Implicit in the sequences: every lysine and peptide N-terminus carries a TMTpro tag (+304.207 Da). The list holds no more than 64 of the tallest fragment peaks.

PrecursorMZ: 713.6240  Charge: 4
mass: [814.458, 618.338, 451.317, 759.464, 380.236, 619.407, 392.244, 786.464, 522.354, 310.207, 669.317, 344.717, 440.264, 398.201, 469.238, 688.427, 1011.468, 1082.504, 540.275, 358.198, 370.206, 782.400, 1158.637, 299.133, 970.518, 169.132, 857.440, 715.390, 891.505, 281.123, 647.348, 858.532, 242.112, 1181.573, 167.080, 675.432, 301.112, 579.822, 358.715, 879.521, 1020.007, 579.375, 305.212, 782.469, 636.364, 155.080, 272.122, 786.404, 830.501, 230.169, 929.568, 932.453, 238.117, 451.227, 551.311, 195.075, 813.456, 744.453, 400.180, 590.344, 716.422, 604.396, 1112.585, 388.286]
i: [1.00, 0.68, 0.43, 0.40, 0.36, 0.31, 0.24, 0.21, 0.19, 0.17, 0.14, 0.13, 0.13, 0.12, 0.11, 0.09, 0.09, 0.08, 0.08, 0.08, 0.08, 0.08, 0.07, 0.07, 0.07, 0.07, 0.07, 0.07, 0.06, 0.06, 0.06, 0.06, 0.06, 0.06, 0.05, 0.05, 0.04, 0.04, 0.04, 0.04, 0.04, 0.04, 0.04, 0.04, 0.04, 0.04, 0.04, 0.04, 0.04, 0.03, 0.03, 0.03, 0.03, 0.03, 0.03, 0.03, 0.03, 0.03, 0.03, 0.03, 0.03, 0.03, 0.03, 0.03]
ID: SPEPVPGSGVAAEIGGDAVAS[Phospho]PAK 0.99
Modifications: phosphorylation on S21
Molecular formula: C109[13C]14H202N27[15N]4O43P
Backbone bonds with an ion: 10 of 23
Neutral mass: 2850.467 Da
Residues the ladder does not order: P2-E3, P6-G9, V10-V19
Annotation: 451.32 (y(1)) | 522.35 (y(2)) | 619.41 (y(3)) | 310.21 (y(3)^2+) | 786.40 (y(4)) | 857.44 (y(5)) | 392.24 (b(1)) | 618.34 (b(3)) | 715.39 (b(4)) | 814.46 (b(5)) | 1112.59 (b(9)) | 688.43 (y(4)-98) | 344.72 (y(4)-98^2+) | 759.46 (y(5)-98) | 380.24 (y(5)-98^2+) | 858.53 (y(6)-98) | 929.57 (y(7)-98) | 1181.57 (y(9)-18) | 551.31 (y(9)-98^2+) | 1158.64 (y(10)-98) | 579.82 (y(10)-98^2+) | 636.36 (y(11)-98^2+) | 970.52 (y(19)-98^2+) | 590.34 (a(3)) | 786.46 (a(5)) | 155.08 (PG internal) | 242.11 (PGS internal) | 272.12 (AAE internal) | 299.13 (PGSG internal) | 301.11 (GGDA internal) | 398.20 (PGSGV internal) | 469.24 (PGSGVA internal) | 305.21 (tag ion)

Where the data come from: Conditions of this sample: fraction: 5. Proteolysis was carried out with trypsin. Precursor fragmentation: HCD.